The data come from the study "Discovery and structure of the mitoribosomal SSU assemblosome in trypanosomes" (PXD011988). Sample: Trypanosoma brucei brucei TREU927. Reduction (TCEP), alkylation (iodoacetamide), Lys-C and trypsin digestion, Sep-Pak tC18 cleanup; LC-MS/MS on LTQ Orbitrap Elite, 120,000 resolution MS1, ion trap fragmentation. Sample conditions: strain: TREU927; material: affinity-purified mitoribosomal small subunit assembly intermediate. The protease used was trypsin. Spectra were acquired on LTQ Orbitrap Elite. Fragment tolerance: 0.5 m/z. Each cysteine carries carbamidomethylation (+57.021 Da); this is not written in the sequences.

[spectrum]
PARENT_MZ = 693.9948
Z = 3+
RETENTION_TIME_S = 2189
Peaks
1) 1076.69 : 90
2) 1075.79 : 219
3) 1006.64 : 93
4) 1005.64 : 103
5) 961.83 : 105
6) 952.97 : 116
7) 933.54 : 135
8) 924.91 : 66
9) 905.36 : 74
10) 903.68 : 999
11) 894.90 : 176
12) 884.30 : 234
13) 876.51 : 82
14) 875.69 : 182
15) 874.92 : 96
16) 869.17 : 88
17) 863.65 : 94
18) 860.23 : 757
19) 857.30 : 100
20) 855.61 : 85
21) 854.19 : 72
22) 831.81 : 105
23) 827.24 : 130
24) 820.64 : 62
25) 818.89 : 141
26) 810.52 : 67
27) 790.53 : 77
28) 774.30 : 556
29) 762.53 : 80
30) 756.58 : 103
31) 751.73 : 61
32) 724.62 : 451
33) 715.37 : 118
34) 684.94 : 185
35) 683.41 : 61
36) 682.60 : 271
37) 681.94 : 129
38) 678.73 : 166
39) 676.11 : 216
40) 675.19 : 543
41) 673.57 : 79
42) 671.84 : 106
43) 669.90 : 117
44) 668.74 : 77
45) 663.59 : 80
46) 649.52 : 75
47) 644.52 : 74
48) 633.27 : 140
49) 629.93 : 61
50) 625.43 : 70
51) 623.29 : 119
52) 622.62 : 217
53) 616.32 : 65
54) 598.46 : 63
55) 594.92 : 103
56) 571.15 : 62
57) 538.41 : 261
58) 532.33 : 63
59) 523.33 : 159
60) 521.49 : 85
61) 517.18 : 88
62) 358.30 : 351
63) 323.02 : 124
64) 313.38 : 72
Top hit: CNSGDVVCLPN[+0.9840]GIAVGHGPR 0.95
Mass error: -0.0 ppm
Explained intensity: 50%
Bonds covered: 12 of 19
Peak labels:
523.33: y5
538.41: y11^2
594.92: y12^2
616.32: b6-17
622.62: y6
633.27: b6
675.19: y13^2
715.37: b7-17
724.62: y14^2
774.30: y15^2
831.81: y16^2
860.23: y17^2
863.65: y9
903.68: y18^2
905.36: b18^2
1005.64: b9
1075.79: y11
1076.69: y11 M+1